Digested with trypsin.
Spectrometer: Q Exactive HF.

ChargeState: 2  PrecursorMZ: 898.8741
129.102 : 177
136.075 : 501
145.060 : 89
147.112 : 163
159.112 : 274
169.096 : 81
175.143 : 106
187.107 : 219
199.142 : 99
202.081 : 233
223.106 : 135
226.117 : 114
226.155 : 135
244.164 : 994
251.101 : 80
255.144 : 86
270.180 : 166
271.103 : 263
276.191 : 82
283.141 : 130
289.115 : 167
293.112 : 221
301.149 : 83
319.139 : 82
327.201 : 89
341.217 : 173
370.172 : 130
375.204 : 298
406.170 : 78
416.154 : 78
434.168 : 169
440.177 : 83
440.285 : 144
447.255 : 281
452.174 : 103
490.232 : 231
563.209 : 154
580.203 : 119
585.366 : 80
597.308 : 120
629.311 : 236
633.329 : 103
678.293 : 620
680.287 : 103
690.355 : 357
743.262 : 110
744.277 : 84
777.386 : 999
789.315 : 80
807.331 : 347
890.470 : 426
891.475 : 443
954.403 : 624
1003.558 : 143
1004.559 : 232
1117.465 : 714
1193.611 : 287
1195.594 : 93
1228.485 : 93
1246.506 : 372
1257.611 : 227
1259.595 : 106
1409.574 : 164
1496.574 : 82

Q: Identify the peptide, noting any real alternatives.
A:
#1 VSGGSYEYFEGMDMPK	0.90

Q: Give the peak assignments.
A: y1-H2O = 129.102 | immonium Y = 136.075 | int SG = 145.060 | y1 = 147.112 | a2 = 159.112 | b2-H2O = 169.096 | b2 = 187.107 | int SGG = 202.081 | int SY-CO = 223.106 | b3-H2O = 226.117 | y2-H2O = 226.155 | y2 = 244.164 | int SY = 251.101 | b4-H2O = 283.141 | int SGGS = 289.115 | int YE = 293.112 | b4 = 301.149 | b5-H2O = 370.172 | y3 = 375.204 | int EYF = 440.177 | y4 = 490.232 | y6 = 678.293 | b7 = 680.287 | y7 = 807.331 | y8 = 954.403 | y9 = 1117.465 | y10-H2O = 1228.485 | y10 = 1246.506 | y11 = 1409.574

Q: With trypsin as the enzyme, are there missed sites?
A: The peptide contains none.

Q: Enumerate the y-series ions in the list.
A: y1, y2, y3, y4, y6, y7, y8, y9, y10 and y11.

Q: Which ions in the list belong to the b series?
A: b2, b4 and b7.